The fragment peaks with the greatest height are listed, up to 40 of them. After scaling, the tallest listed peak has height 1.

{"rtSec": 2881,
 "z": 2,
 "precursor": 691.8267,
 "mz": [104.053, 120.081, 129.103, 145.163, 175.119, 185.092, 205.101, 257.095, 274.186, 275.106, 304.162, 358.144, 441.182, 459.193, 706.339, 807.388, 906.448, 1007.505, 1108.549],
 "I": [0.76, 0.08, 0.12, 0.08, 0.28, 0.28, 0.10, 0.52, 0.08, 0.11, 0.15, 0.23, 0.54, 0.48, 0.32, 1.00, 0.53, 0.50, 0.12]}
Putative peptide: [+42.0106]-TMTTVTTTAEER
Probability correct: 99%
Chemical formula: C55H95N15O24S
Mass error: -0.5 ppm
Matched intensity: 80%
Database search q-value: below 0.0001
Residues the ladder does not order: T1-M2, T7-E10
What each peak is: 807.388 [y(7)], 104.053 [imm(M)], 906.448 [y(8)], 257.095 [b(2)-H2O], 1007.505 [y(9)], 459.193 [b(4)-H2O], 706.339 [y(6)], 175.119 [y(1)], 358.144 [b(3)-H2O], 304.162 [y(2)], 1108.549 [y(10)], 275.106 [b(2)]

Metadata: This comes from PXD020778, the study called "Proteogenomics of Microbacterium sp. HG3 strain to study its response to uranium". Taxon: Microbacterium sp. Conditions of this sample: strain: HG3. Digestion was done with trypsin. The mass spectrometer was Q Exactive HF.